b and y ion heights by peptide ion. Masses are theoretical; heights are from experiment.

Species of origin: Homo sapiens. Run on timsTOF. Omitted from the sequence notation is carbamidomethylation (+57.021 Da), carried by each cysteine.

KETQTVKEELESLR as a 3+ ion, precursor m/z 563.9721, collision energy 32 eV
375.235	98	y3
472.756	100	b8++
502.275	84	y8++
504.278	54	y4
537.277	62	b9++
588.299	51	b5
602.333	87	y10++
617.362	52	y5
666.362	58	y11++
687.367	41	b6
716.886	65	y12++
746.404	38	y6
758.399	37	b13++
781.407	62	y13++
815.462	38	b7
875.447	82	y7
944.505	7	b8
1003.542	32	y8

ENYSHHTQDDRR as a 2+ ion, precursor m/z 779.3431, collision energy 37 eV
244.093	62	b2
331.220	100	y2
407.156	17	b3
446.247	99	y3
631.247	36	b5
768.306	54	b6
790.380	33	y6
869.354	39	b7
927.439	47	y7
1064.498	48	y8
1112.439	42	b9
1227.466	45	b10
1383.567	28	b11

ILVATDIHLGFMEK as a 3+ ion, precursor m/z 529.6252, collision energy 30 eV
407.196	73	y3
611.286	45	y5
631.316	61	y11++
680.850	80	y12++
724.370	100	y6
861.429	64	y7

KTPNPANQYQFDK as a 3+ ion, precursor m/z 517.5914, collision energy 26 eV
262.140	54	y2
269.653	43	b5++
409.208	47	y3
441.246	100	b4
537.267	53	y4
538.298	43	b5
555.764	53	y9++
609.336	38	b6
700.330	50	y5
723.378	36	b7
851.437	47	b8
942.432	52	y7
1013.469	44	y8
1014.500	36	b9
1110.521	72	y9

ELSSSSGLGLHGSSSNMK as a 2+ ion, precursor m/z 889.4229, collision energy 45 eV
330.166	100	b3
710.314	54	y7
761.368	38	b8
847.373	51	y8
1017.478	40	y10
1068.532	58	b11
1130.562	34	y11

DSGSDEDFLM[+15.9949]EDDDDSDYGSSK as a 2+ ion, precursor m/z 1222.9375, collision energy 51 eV
234.145	54	y2
321.177	67	y3
378.198	71	y4
541.262	88	y5
591.189	39	b6
706.216	11	b7
743.321	10	y7
853.285	42	b8
966.369	82	b9
1113.404	47	b10
1203.428	34	y11
1332.471	100	y12
1357.474	90	b12
1592.590	30	y14

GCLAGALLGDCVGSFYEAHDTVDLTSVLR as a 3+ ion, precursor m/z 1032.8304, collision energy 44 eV
331.143	13	b3
459.202	28	b5
530.239	81	b6
575.351	13	y5
643.323	36	b7
688.435	39	y6
728.376	27	y13++
756.407	82	b8
813.429	30	b9
955.468	42	y17++
1005.002	25	y18++
1047.456	5	b20++
1142.531	22	y20++
1171.042	100	y21++
1227.584	58	y22++
1284.126	33	y23++
1348.155	32	y25++

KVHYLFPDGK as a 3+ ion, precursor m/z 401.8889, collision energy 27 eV
204.134	32	y2
319.161	100	y3
365.230	57	b3
416.214	57	y4
528.293	33	b4
538.282	25	y9++
563.282	33	y5
641.377	31	b5
788.445	26	b6

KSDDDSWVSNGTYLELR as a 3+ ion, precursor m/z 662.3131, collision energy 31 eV
288.203	81	y2
331.161	55	b3
417.246	45	y3
417.667	56	b7++
446.188	76	b4
530.330	65	y4
561.215	98	b5
648.247	47	b6
669.346	37	y11++
693.393	37	y5
794.441	41	y6
834.326	56	b7
851.462	25	y7
928.919	55	y16++
933.395	100	b8
1020.427	35	b9

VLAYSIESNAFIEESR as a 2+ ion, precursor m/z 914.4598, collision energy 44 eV
213.160	62	b2
262.151	100	y2
284.197	71	b3
391.194	75	y3
520.236	63	y4
534.292	57	b5
633.320	71	y5
776.419	50	b7
780.389	66	y6
851.426	45	y7
965.469	42	y8
1048.531	90	b10
1052.501	47	y9
1181.543	75	y10
1294.627	40	y11
1381.659	49	y12
1615.760	28	y14

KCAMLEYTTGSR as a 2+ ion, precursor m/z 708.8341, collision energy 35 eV
289.133	100	b2
319.172	52	y3
491.210	44	b4
521.268	86	y5
684.331	54	y6
733.337	55	b6
813.374	45	y7
926.458	66	y8
997.448	57	b8
1057.498	21	y9
1128.535	75	y10
1288.566	91	y11

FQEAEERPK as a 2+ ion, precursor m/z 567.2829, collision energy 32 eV
276.134	6	b2
400.267	6	y3
405.177	10	b3
476.214	7	b4
529.309	32	y4
605.257	3	b5
658.352	28	y5
729.389	46	y6
734.299	4	b6
858.432	100	y7
890.400	7	b7
986.490	10	y8

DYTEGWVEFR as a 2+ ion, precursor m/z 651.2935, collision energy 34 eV
279.098	33	b2
322.187	31	y2
380.145	28	b3
451.230	47	y3
509.188	58	b4
550.298	66	y4
736.378	88	y5
752.289	5	b6
793.399	100	y6
922.442	61	y7
1023.489	86	y8